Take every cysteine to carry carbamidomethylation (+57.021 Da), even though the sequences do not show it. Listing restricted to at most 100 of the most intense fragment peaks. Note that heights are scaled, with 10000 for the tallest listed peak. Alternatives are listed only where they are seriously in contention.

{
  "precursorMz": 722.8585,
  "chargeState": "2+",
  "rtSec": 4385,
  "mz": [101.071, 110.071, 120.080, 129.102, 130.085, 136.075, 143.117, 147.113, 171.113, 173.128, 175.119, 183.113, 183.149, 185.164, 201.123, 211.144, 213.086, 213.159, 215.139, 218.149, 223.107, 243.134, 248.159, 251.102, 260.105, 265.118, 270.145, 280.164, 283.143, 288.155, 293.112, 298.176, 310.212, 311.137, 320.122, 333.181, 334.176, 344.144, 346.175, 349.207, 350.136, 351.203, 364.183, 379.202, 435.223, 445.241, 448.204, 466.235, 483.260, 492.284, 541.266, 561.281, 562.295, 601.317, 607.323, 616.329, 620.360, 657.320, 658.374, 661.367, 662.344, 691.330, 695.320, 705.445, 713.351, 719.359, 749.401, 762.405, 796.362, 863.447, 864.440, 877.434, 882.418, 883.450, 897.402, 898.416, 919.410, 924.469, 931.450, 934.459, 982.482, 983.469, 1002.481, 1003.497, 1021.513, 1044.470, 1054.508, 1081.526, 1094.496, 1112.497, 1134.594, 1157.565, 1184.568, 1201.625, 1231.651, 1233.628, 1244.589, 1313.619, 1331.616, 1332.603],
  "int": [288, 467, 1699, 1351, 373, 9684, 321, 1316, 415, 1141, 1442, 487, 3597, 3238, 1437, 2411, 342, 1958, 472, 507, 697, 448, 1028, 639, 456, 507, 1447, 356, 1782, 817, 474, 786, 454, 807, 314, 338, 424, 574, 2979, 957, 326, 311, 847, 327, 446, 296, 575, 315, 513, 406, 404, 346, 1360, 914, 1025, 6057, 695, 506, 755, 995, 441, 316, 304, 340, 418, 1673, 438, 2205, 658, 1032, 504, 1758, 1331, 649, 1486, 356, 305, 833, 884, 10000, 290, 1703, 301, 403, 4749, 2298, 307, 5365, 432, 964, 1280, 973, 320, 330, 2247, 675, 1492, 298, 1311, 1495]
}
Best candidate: ISYFGDTVNTTAR
Chance of being right: 99%
Chemical formula: C63H97N17O22
Calculated mass: 1443.6994 Da
Error: +2.1 ppm
Intensity explained: 38%
Bonds covered: 9 of 12
Peak identities:
120.080 immonium F
136.075 immonium Y
173.128 a_2
175.119 y_1
183.113 b_2-H2O
201.123 b_2
320.122 int(FGD)
346.175 b_3-H2O
364.183 b_3
541.266 y_10++
562.295 y_5
661.367 y_6
762.405 y_7
877.434 y_8
934.459 y_9
1081.526 y_10
1244.589 y_11
1313.619 y_12-H2O
1331.616 y_12
Probable co-eluting peptide: VLPLSANETAVTTK/2 at m/z 722.40, with y_1 147.113, b_2 213.159, y_2 248.159, b_3 310.212, y_3 349.207, y_6 620.360, y_7 749.401, y_8 863.447, y_10 1021.513, y_11 1134.594, y_12 1231.651

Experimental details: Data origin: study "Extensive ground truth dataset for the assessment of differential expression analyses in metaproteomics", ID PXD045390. Digested with trypsin. Mass spectrometer: Orbitrap Exploris 480. Fragmentation method: HCD.